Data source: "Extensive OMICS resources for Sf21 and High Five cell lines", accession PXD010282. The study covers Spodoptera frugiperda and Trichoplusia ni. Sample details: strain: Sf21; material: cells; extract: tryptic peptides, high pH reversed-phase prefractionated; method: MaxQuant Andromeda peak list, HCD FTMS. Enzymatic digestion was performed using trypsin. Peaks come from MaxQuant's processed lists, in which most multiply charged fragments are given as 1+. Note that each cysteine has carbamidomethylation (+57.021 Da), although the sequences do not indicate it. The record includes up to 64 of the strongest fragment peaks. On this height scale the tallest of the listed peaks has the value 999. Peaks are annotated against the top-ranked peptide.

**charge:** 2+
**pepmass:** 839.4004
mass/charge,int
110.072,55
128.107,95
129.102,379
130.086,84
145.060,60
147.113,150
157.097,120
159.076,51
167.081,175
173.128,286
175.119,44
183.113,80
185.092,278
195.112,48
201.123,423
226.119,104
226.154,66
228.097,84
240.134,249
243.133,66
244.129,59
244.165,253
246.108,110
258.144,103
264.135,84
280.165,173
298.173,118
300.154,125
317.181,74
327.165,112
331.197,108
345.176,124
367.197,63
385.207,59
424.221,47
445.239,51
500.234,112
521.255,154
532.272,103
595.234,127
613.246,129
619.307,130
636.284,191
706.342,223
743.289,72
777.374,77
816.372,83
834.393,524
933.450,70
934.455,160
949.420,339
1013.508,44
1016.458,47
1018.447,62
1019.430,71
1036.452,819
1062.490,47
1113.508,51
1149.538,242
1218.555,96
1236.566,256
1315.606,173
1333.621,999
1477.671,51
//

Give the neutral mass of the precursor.
Neutral mass = 2 × (m/z − 1.00728) = 1676.786 Da.

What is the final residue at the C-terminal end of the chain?
K (lysine).

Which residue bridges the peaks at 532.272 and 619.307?
The separation is 87.035, consistent with serine (S) at residue mass 87.032.

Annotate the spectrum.
y1 +K = 147.11, y2 +P = 244.17, y3 +S = 331.20, y4 +N = 445.24, y5 +S = 532.27, y6 +S = 619.31, y7 +S = 706.34, y8 +A = 777.37, y9 +G = 834.39, y10 +D = 949.42, y11 +S = 1036.45, y12 +L = 1149.54, y13 +S = 1236.57, y14 +P = 1333.62, y16 +GS = 1477.67, b2 +VT = 201.12, b3 +G = 258.14, b4 +S = 345.18, y1-18 = 129.10, y1-17 = 130.09, y2-18 = 226.15, y11-18 = 1018.45, y11-17 = 1019.43, y13-18 = 1218.56, y14-18 = 1315.61, b2-18 = 183.11, b3-18 = 240.13, b4-18 = 327.17, b5-18 = 424.22, a2 = 173.13, a4 = 317.18, internal GS = 145.06, internal SP-28 = 157.10, internal TG = 159.08, internal SP-18 = 167.08, internal SP = 185.09, internal TGS-18 = 228.10, internal TGS = 246.11, internal PSL-18 = 280.17, internal PSL = 298.17, internal SPSL = 385.21, internal PSLSD = 500.23

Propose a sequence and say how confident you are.
1) VTGSPSLSDGASSSNSPK	0.99

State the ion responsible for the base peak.
m/z 1333.621, ion y14, the last 14 residues (PSLSDGASSSNSPK), charge 1+.

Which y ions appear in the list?
y1, y2, y3, y4, y5, y6, y7, y8, y9, y10, y11, y12, y13, y14 and y16.

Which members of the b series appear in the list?
b2, b3 and b4.